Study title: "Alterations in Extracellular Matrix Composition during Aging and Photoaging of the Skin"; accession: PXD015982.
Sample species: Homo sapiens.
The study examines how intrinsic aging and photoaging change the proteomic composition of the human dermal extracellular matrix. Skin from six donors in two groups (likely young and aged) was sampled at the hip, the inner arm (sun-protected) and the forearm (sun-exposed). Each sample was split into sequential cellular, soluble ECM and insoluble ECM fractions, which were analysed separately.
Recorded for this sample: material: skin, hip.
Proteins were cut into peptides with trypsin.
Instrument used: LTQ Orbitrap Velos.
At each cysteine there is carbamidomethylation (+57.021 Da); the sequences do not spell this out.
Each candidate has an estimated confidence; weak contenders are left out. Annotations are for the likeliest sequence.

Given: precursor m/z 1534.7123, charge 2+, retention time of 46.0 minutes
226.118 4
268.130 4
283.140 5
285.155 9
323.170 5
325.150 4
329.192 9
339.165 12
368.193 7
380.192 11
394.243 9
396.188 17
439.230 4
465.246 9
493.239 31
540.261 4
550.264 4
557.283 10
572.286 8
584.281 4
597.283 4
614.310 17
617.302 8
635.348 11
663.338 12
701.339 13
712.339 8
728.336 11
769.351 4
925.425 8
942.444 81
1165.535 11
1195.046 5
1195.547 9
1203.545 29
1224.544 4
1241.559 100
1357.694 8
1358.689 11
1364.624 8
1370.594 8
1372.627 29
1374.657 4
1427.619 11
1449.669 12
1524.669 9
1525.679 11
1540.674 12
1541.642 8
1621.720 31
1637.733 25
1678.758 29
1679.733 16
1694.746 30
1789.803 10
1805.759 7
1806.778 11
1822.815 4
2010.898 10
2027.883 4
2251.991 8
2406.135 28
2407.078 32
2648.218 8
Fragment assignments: 329.192 [y3] | 557.283 [y5] | 614.310 [y6] | 701.339 [y7] | 942.444 [y10] | 1241.559 [y13] | 1370.594 [y14] | 1427.619 [y15] | 1524.669 [y16] | 1621.720 [y17] | 1678.758 [y18] | 1806.778 [y19] | 2010.898 [y21] | 2251.991 [y23] | 1203.545 [y25++] | 1364.624 [y29++] | 1449.669 [y31++] | 663.338 [b8] | 540.261 [y5-NH3] | 597.283 [y6-NH3] | 925.425 [y10-NH3] | 1224.544 [y13-NH3] | 1789.803 [y19-NH3] | 1195.046 [y25-NH3++] | 323.170 [b4-H2O] | 635.348 [a8] | 1525.679 [precursor-H2O++] | 226.118 [internal PGA] | 268.130 [internal P[Oxidation]GP] | 283.140 [internal QGP] | 339.165 [internal APGP[Oxidation]] | 380.192 [internal QGPP] | 396.188 [internal PGP[Oxidation]Q] | 493.239 [internal P[Oxidation]GPPGA] | 1195.547 [y25-NH3++ iso1]
Best hit: GLP[Oxidation]GPPGAPGP[Oxidation]QGFQGPPGEP[Oxidation]GEP[Oxidation]GASGPMGPR, very low, 30% / GLPGPP[Oxidation]GAPGPQGFQGPP[Oxidation]GEP[Oxidation]GEP[Oxidation]GASGPMGPR, very low, 25% / GLPGPP[Oxidation]GAP[Oxidation]GPQGFQGPPGEP[Oxidation]GEP[Oxidation]GASGPMGPR, very low, 10%
Positional isomers that this scan does not fully resolve.